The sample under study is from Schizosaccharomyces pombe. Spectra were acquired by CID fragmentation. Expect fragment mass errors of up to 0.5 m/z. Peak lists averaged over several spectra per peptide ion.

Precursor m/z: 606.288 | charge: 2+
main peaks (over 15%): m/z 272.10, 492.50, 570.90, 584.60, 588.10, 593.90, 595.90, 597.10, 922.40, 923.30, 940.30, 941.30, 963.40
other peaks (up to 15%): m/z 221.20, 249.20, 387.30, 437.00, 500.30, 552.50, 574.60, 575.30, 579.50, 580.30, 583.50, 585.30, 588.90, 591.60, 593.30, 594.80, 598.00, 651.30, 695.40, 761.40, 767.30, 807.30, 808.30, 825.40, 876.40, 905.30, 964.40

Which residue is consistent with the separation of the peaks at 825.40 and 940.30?
Gap of 114.90 observed, consistent with residue mass 115.03 for aspartate (D).

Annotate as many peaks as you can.
221.20 (a2), 249.20 (b2), 272.10 (y2), 387.30 (y3), 500.30 (y4), 597.10 (parent-H2O^2), 695.40 (b6-NH3), 761.40 (y6), 807.30 (b7-H2O), 808.30 (b7-NH3), 825.40 (b7), 876.40 (y7), 922.40 (b8-H2O), 923.30 (b8-H2O iso1), 940.30 (b8), 941.30 (b8 iso1), 963.40 (y8), 964.40 (y8 iso1)

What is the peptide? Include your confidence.
TFSDFNLDPR - 99%

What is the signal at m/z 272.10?
You are looking at y2 at m/z 272.10, which corresponds to the last 2 residues (PR), charge 1+.

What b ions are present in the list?
b2, b7 and b8.